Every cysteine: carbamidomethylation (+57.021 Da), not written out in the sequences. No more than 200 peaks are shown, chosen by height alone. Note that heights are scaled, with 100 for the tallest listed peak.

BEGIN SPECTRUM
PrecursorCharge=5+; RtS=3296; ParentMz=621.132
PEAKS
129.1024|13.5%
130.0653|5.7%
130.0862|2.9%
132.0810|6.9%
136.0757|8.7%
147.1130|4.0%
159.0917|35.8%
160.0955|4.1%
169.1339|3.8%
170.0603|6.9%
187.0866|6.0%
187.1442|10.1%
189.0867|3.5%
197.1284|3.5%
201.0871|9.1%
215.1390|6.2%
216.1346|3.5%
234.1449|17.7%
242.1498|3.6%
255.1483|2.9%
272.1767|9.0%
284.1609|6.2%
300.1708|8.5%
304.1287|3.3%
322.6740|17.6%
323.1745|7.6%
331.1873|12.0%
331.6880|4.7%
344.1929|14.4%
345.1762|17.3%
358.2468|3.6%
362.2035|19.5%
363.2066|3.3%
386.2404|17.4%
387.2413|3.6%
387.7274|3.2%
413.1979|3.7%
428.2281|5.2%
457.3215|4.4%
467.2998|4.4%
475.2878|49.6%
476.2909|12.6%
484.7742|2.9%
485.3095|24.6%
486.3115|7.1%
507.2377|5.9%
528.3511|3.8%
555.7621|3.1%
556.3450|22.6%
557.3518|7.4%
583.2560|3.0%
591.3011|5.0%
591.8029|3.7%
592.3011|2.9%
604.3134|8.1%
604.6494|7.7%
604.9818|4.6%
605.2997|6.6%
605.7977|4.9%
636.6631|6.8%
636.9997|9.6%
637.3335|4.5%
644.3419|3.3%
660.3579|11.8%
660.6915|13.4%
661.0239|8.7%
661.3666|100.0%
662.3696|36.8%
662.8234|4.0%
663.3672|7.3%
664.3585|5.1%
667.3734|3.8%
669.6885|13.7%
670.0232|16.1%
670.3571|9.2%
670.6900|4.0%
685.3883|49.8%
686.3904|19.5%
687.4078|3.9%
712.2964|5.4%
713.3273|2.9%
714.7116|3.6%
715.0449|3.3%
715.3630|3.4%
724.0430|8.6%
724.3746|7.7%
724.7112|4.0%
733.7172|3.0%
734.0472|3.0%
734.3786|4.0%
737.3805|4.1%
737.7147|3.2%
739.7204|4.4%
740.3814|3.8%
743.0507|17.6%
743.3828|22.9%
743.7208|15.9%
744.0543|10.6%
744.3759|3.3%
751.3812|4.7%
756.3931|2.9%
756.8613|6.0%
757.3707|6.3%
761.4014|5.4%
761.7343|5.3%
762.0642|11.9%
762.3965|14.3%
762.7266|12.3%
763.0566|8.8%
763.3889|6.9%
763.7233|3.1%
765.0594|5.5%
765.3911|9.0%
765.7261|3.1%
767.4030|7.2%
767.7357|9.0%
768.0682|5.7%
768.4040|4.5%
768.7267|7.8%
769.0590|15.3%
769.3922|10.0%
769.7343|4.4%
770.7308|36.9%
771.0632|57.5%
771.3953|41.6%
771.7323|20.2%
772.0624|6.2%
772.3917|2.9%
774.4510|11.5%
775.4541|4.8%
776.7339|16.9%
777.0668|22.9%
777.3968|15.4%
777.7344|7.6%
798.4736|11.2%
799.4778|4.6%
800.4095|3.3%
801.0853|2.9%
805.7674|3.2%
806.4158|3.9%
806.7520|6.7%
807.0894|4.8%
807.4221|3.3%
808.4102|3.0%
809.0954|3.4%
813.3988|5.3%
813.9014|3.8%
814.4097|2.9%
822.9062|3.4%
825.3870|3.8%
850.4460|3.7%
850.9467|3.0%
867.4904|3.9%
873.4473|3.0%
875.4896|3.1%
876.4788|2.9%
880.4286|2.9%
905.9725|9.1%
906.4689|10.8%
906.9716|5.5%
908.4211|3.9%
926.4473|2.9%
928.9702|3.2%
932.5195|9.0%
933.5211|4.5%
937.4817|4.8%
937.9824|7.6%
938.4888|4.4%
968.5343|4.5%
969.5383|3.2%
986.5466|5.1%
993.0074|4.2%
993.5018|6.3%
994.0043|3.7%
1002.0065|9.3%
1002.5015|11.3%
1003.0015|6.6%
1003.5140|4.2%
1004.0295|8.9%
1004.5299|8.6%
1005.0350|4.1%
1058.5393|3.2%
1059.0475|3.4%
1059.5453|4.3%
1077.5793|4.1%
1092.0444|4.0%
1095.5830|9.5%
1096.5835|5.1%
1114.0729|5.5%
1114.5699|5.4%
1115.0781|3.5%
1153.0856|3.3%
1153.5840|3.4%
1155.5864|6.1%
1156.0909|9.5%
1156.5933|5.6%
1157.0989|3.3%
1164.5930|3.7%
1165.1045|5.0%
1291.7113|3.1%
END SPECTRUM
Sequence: KGSLVAELSTIESSHRDPVYGTIWLQSK, 99%
Modified residues: none | Formula: C138H221N37O44 | Calculated monoisotopic mass: 3100.6193 Da | Cleavages seen: 21 of 27 | Source protein: Dynein axonemal intermediate chain 2 (DNAI2, Q9GZS0) | Residues: 248-275 | Observed mass: 3100.624 Da
Annotated peaks:
y1-H2O: 129.1024
y1-NH3: 130.0862
immonium Y: 136.0757
y1: 147.1130
immonium W: 159.0917
immonium W isotope: 160.0955
internal PV-CO: 169.1339
internal TI-CO: 187.1442
internal ST: 189.0867
internal PV: 197.1284
internal AE: 201.0871
internal TI: 215.1390
y2-H2O: 216.1346
y2: 234.1449
internal LQ: 242.1498
b3-H2O: 255.1483
internal IW-CO: 272.1767
internal IW: 300.1708
y5-NH3^2+: 322.6740
y5-NH3^2+ isotope: 323.1745
y5^2+: 331.1873
y5^2+ isotope: 331.6880
y3-H2O: 344.1929
y3-NH3: 345.1762
a4: 358.2468
y3: 362.2035
y3 isotope: 363.2066
b4: 386.2404
b4 isotope: 387.2413
y6^2+: 387.7274
internal WLQ: 428.2281
b5-H2O: 467.2998
y4: 475.2878
y4 isotope: 476.2909
b10-H2O^2+: 484.7742
b5: 485.3095
b5 isotope: 486.3115
a6: 528.3511
b6: 556.3450
b6 isotope: 557.3518
b17^3+: 604.3134
b17^3+ isotope: 604.6494
b17^3+ 2nd isotope: 604.9818
b18^3+: 636.6631
b18^3+ isotope: 636.9997
b18^3+ 2nd isotope: 637.3335
y5-NH3: 644.3419
y5: 661.3666
y5 isotope: 662.3696
y5 2nd isotope: 663.3672
b7-H2O: 667.3734
b19^3+: 669.6885
b19^3+ isotope: 670.0232
b19^3+ 2nd isotope: 670.3571
b19^3+ 3rd isotope: 670.6900
b7: 685.3883
b7 isotope: 686.3904
b20^3+: 724.0430
b20^3+ isotope: 724.3746
b20^3+ 2nd isotope: 724.7112
y19^3+: 739.7204
b21^3+: 743.0507
b21^3+ isotope: 743.3828
b21^3+ 2nd isotope: 743.7208
b21^3+ 3rd isotope: 744.0543
b15-H2O^2+: 761.4014
y20^3+: 768.7267
y20^3+ isotope: 769.0590
y20^3+ 2nd isotope: 769.3922
y6: 774.4510
y6 isotope: 775.4541
b22^3+: 776.7339
b22^3+ isotope: 777.0668
b22^3+ 2nd isotope: 777.3968
b22^3+ 3rd isotope: 777.7344
b8: 798.4736
b8 isotope: 799.4778
y21^3+: 806.4158
y21^3+ isotope: 806.7520
y21^3+ 2nd isotope: 807.0894
y21^3+ 3rd isotope: 807.4221
y14^2+: 850.4460
y14^2+ isotope: 850.9467
b9-H2O: 867.4904
b17^2+: 905.9725
b17^2+ isotope: 906.4689
b17^2+ 2nd isotope: 906.9716
y16-NH3^2+: 928.9702
y8: 932.5195
y8 isotope: 933.5211
y16^2+: 937.4817
y16^2+ isotope: 937.9824
y16^2+ 2nd isotope: 938.4888
b10-H2O: 968.5343
b10-H2O isotope: 969.5383
b10: 986.5466
y17^2+: 1002.0065
y17^2+ isotope: 1002.5015
y17^2+ 2nd isotope: 1003.0015
b19^2+: 1004.0295
b19^2+ isotope: 1004.5299
b19^2+ 2nd isotope: 1005.0350
y18^2+: 1058.5393
y18^2+ isotope: 1059.0475
y18^2+ 2nd isotope: 1059.5453
y9-H2O: 1077.5793
y9: 1095.5830
y9 isotope: 1096.5835
b21^2+: 1114.0729
b21^2+ isotope: 1114.5699
b21^2+ 2nd isotope: 1115.0781
b22-H2O^2+: 1155.5864
b22-NH3^2+: 1156.0909
b22-NH3^2+ isotope: 1156.5933
b22-NH3^2+ 2nd isotope: 1157.0989
b22^2+: 1164.5930
b22^2+ isotope: 1165.1045
y11: 1291.7113

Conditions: The sample under study is from Homo sapiens. Peptides were produced with trypsin as the protease. Which fragmentation method? HCD.